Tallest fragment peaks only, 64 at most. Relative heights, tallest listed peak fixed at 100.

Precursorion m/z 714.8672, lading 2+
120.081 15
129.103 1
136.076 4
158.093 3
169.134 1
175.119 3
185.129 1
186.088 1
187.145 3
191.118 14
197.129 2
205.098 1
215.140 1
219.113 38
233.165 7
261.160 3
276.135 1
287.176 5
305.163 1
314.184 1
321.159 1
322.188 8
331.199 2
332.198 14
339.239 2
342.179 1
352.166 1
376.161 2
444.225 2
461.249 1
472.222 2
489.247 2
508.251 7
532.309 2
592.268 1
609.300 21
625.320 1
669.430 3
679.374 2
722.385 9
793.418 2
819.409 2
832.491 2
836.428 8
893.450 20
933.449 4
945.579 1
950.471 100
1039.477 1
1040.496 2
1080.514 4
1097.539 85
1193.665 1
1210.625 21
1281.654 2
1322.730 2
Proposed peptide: FALFGGNITGEFR
Confidence: 99%
Modified residues: none
Precursor mass error: +0.1 ppm
Explained intensity: 89%
Backbone bonds with an ion: 11 of 12
Measured neutral mass: 1427.720 Da
Stretches of unproven order: G10-E11
Identified fragments: 950.47: y9; 1097.54: y10; 219.11: b2; 1210.63: y11; 609.30: y5; 893.45: y8; 120.08: imm F; 332.20: b3; 191.12: a2; 722.39: y6; 322.19: y2; 836.43: y7; 233.17: internal LF-CO; 508.25: y4; 933.45: y9-NH3; 1080.51: y10-NH3; 175.12: y1; 187.15: internal IT-CO; 261.16: internal LF; 158.09: y1-NH3; 1281.65: y12; 376.16: internal FGGN; 819.41: y7-NH3; 197.13: internal IT-H2O; 205.10: internal FG; 305.16: y2-NH3; 592.27: y5-NH3; 314.18: b3-H2O; 215.14: internal IT; 185.13: internal AL; 342.18: internal GGNI

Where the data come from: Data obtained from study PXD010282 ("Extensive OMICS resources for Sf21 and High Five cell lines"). The study's record names Spodoptera frugiperda and Trichoplusia ni. Sample details: strain: High Five; material: cells; extract: tryptic peptides, high pH reversed-phase prefractionated; method: MaxQuant Andromeda peak list, HCD FTMS. The proteins had been digested by trypsin. The software merged each recognised isotope cluster into one peak at charge 1.